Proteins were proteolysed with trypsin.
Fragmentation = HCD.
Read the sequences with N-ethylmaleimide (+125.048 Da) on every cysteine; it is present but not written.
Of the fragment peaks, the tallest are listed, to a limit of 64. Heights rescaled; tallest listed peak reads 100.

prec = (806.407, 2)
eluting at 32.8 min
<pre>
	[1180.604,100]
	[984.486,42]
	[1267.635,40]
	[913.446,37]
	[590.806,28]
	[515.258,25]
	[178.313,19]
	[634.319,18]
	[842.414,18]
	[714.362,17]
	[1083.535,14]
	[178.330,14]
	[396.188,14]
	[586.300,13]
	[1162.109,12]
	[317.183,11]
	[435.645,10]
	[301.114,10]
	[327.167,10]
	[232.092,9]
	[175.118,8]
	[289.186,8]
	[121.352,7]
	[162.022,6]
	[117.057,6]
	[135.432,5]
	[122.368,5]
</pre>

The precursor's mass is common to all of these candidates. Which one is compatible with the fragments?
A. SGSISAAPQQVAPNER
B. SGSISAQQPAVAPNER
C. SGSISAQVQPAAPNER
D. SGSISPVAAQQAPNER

D, namely SGSISPVAAQQAPNER.

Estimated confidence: firm, 99%
Peak identities: 175.118 y1; 515.258 y4; 586.300 y5; 714.362 y6; 842.414 y7; 913.446 y8; 984.486 y9; 1083.535 y10; 1180.604 y11; 590.806 y11(2+); 1267.635 y12; 634.319 y12(2+); 232.092 b3; 327.167 b4-H2O